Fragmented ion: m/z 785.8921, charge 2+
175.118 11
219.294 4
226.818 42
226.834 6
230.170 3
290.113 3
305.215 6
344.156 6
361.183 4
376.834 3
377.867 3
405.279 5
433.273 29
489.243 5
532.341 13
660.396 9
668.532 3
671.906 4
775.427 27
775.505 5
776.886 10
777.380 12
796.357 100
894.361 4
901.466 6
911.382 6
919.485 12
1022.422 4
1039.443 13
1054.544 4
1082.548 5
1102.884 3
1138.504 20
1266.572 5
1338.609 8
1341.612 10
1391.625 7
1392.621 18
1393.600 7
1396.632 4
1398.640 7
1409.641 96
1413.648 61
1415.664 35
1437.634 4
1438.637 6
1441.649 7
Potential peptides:
- (+304.21)-QVQDGSYQGER [0.99]
Modifications: a TMTpro tag on the N-terminus | Molecular formula: C59[13C]7H104N18[15N]2O24 | Monoisotopic mass: 1569.7708 Da | Explained intensity: 46% | Cleavages seen: 8 of 10 | Observed mass: 1569.770 Da
Identified fragments:
175.118 11 y1
219.294 4 unassigned
226.818 42 unassigned
226.834 6 unassigned
230.170 3 unassigned
290.113 3 unassigned
305.215 6 whole tag
344.156 6 y3-NH3
361.183 4 y3
376.834 3 unassigned
377.867 3 unassigned
405.279 5 a1
433.273 29 b1
489.243 5 y4
532.341 13 b2
660.396 9 b3
668.532 3 unassigned
671.906 4 unassigned
775.427 27 b4
775.505 5 unassigned
776.886 10 precursor-H2O^2+
777.380 12 precursor-NH3^2+
796.357 100 y7
894.361 4 y8-NH3
901.466 6 b6-H2O
911.382 6 y8
919.485 12 b6
1022.422 4 y9-NH3
1039.443 13 y9
1054.544 4 a7
1082.548 5 b7
1102.884 3 unassigned
1138.504 20 y10
1266.572 5 unassigned
1338.609 8 unassigned
1341.612 10 unassigned
1391.625 7 unassigned
1392.621 18 unassigned
1393.600 7 unassigned
1396.632 4 unassigned
1398.640 7 unassigned
1409.641 96 unassigned
1413.648 61 unassigned
1415.664 35 unassigned
1437.634 4 unassigned
1438.637 6 unassigned
1441.649 7 unassigned

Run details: The proteins had been digested by trypsin. Spectrometer: Orbitrap Fusion Lumos.